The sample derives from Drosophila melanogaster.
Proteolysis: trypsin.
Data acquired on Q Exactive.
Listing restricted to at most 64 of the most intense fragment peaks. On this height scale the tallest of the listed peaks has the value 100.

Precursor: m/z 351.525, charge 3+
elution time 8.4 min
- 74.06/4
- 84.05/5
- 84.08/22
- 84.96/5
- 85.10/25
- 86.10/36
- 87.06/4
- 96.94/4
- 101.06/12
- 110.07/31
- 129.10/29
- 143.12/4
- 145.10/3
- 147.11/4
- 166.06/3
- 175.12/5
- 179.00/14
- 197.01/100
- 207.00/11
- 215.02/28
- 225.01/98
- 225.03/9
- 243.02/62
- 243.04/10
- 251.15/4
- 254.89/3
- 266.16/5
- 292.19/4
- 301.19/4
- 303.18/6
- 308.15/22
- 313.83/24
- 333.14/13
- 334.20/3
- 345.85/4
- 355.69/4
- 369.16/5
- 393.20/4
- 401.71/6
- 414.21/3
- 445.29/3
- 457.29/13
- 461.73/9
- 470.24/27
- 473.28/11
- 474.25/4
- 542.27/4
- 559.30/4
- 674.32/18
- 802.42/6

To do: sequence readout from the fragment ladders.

Converting the precursor at m/z 351.525 (3+) to neutral mass gives 1051.553 Da.

y series, C-terminal residue first, counted from water plus a proton (19.018):
y1 175.12: +156.10 = R
y2 303.18: +128.06 = Q
y4 559.30: +256.12 = tentatively Q + Q
y5 674.32: +115.02 = D
y6 802.42: +128.10 = K
Gap between the last y ion and the whole peptide (MH+): 250.14 = a gap consistent with H + L/I

That gives [gap 250.14]KD[gap 256.12]QR; these steps do not settle the rest.

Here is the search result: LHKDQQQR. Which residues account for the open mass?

LH accounts for the 250.14 gap (calc. 250.143).
QQ accounts for the 256.12 gap (calc. 256.117).
Calculated mass 1051.552 Da; observed 1051.553 Da.

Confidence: secure, 99%
Peak labels: 175.12 (y1), 303.18 (y2), 559.30 (y4), 674.32 (y5), 802.42 (y6), 401.71 (y6++), 470.24 (y7++), 313.83 (y7+++), 251.15 (b2), 414.21 (y3-NH3), 542.27 (y4-NH3), 393.20 (y6-NH3++), 461.73 (y7-NH3++), 345.85 (precursor-NH3+++), 84.05 (immonium Q-NH3), 84.08 (immonium K-NH3), 86.10 (immonium L/I), 110.07 (immonium H)